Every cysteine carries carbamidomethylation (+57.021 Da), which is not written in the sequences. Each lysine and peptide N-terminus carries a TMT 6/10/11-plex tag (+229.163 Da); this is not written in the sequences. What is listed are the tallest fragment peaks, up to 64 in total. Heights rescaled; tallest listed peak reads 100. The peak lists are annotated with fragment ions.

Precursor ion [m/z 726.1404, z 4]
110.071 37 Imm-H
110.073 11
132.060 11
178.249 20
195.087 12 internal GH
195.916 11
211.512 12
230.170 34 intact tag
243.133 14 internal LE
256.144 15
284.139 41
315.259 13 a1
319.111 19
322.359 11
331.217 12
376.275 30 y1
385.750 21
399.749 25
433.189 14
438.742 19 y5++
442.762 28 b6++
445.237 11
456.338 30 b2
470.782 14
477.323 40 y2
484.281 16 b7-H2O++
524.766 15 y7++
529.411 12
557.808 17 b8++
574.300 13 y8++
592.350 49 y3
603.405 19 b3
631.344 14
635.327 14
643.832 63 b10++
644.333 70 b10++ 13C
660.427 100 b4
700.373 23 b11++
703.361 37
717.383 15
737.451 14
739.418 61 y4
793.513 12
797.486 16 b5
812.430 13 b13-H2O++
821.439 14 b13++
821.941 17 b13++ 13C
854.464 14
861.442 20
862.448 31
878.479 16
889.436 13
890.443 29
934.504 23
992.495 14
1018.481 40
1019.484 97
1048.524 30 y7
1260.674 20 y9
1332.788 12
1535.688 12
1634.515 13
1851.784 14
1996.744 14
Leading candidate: LLFGHSTEGDILELVDGHFDTK (confident, 99%)
Monoisotopic mass: 2900.5326 Da | Precursor mass error: -0.0 ppm | Cleavages seen: 16 of 21 | Neutral mass: 2900.532 Da

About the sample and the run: Organisms in this study: Homo sapiens and Bos taurus. Recorded for this sample: strain: MM.1S; material: cells. Proteins were cut into peptides with trypsin. Acquisition details: instrument Orbitrap Fusion Lumos, fragmentation HCD.